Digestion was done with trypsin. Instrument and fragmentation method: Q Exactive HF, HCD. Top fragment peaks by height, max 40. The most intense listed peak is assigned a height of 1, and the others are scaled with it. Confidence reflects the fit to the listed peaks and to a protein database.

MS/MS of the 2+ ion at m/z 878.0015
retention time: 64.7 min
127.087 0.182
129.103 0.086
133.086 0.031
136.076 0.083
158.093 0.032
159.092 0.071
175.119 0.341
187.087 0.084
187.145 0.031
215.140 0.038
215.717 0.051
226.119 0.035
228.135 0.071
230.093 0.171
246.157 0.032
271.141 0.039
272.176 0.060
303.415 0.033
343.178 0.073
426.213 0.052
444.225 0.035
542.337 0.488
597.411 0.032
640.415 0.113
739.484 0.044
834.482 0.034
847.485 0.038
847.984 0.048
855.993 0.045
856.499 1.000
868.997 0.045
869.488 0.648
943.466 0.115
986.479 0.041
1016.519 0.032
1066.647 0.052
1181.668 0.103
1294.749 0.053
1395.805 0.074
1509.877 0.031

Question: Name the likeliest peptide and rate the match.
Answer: (+43.01)-WITIDTSRVPLALAR
Reliability: very likely, 90%
Other possibilities: none close

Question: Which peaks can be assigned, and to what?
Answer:
158.093,y1-NH3
159.092,W immonium
175.119,y1
187.145,int(IT-CO)
215.140,int(IT)
230.093,b1
246.157,y2
343.178,b2
426.213,b3-H2O
444.225,b3
542.337,y10(2+)
640.415,y6
739.484,y7
868.997,parent-H2O(2+)
869.488,parent-NH3(2+)
1016.519,b8
1066.647,y10-NH3
1181.668,y11-NH3
1294.749,y12-NH3
1395.805,y13-NH3

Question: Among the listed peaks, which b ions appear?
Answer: b1, b2, b3 and b8.

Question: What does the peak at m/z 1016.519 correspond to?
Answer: m/z 1016.519 is b8: the first 8 residues (WITIDTSR), charge 1+.

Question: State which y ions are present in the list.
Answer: y1, y2, y6, y7 and y10.